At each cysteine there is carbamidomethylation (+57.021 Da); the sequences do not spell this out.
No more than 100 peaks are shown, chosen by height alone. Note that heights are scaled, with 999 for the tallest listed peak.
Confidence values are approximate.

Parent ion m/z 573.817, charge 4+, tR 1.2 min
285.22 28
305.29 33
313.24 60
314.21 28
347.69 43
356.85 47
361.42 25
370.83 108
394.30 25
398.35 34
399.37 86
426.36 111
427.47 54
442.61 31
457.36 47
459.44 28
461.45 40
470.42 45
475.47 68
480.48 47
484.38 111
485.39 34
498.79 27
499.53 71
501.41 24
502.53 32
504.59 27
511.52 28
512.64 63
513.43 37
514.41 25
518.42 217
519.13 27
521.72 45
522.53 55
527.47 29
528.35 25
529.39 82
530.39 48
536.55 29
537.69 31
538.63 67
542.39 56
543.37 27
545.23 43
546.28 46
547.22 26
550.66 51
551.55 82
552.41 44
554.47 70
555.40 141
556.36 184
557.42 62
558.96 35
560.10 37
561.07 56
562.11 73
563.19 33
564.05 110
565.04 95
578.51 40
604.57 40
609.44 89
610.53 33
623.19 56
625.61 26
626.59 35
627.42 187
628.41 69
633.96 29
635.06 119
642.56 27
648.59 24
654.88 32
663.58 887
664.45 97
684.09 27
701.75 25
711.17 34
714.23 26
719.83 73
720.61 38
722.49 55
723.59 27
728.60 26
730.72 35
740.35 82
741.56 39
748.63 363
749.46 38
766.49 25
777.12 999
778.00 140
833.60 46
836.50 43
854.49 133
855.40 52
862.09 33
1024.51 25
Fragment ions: 635.06 y11²⁺, 663.58 y12²⁺, 748.63 y14²⁺, 777.12 y15²⁺, 518.42 y15³⁺, 556.36 y16³⁺, 313.24 b4, 426.36 b5, 627.42 b8, 740.35 b9, 370.83 b9²⁺, 399.37 b10²⁺, 854.49 b11, 484.38 b12²⁺, 609.44 b8-H2O, 610.53 b8-H2O iso1, 628.41 b8 iso1, 855.40 b11 iso1
Best candidate: IGAAIGSGIGGLGLIEENHSSLVK
Conf.: confident, 99%
Modifications: none
Bond coverage: 8 of 23
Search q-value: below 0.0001

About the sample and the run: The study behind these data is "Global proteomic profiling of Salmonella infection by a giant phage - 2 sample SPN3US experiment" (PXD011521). Proteins were subjected to digestion with trypsin. Spectrometer: LTQ Orbitrap Velos. Fragment tolerance: 0.5 m/z.